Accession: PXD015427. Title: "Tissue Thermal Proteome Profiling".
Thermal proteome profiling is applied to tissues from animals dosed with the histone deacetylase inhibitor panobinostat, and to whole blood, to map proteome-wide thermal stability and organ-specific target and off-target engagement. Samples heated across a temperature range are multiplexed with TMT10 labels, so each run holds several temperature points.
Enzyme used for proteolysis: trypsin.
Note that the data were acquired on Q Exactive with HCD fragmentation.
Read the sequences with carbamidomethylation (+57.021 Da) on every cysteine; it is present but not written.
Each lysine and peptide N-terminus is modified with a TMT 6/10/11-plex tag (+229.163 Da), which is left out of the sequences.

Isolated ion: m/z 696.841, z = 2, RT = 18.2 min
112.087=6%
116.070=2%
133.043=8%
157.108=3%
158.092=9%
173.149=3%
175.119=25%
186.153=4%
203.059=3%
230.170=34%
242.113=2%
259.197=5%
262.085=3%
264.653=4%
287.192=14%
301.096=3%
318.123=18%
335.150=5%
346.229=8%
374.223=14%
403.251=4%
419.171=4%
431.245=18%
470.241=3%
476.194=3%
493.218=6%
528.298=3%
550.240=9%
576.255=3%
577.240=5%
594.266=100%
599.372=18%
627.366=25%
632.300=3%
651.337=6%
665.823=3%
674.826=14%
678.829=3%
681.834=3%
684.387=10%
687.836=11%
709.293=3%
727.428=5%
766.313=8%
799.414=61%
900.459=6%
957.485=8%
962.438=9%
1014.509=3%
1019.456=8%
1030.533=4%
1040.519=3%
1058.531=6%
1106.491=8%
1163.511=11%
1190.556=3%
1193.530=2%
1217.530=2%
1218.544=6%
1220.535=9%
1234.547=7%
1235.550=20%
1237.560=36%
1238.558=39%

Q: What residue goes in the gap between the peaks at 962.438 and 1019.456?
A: The residue matching the gap of 57.018 is glycine (G), residue mass 57.021.

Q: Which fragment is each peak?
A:
112.087 → imm(R-NH3)
133.043 → imm(C(cam))
157.108 → y1-H2O
158.092 → y1-NH3
175.119 → y1
230.170 → cleaved tag
242.113 → int SGP
259.197 → a1
262.085 → int TC
287.192 → b1
318.123 → y2-NH3
335.150 → y2
346.229 → a2
374.223 → b2
403.251 → a3
419.171 → y3-NH3
431.245 → b3
476.194 → y4-NH3
493.218 → y4
528.298 → b4
576.255 → y5-H2O
577.240 → y5-NH3
594.266 → y5
599.372 → a5
627.366 → b5
684.387 → b6
687.836 → prec-H2O²⁺
709.293 → y6
766.313 → y7
799.414 → b7
900.459 → b8
957.485 → b9
962.438 → y9
1019.456 → y10
1030.533 → a10
1040.519 → b10-H2O
1058.531 → b10
1106.491 → y11

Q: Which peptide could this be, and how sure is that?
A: GSGPVGDTGTCR [99%]

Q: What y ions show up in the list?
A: y1, y2, y4, y5, y6, y7, y9, y10 and y11.

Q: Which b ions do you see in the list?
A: b1, b2, b3, b4, b5, b6, b7, b8, b9 and b10.